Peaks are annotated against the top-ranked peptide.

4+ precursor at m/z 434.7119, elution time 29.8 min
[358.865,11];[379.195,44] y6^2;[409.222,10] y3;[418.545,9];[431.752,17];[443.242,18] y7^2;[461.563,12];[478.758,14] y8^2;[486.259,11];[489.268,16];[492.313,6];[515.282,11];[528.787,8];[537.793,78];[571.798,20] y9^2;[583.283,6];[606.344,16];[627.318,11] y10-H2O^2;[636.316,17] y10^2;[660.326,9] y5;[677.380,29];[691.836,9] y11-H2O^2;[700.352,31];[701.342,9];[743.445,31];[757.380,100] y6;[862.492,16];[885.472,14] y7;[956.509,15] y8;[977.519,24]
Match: TSFEEWAKPGH[+57.0215]FSR (confidence 0.70)

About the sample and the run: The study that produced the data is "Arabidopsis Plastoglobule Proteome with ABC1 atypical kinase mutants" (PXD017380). The sample originates from Arabidopsis thaliana. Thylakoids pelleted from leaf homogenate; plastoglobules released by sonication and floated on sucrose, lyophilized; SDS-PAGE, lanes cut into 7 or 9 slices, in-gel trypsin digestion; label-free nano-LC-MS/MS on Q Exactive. Recorded for this sample: strain: Col-0; time: 2.5 weeks growth; medium: soil, 16 hour photoperiod. The digest was prepared with trypsin. For these measurements the instrument was Q Exactive.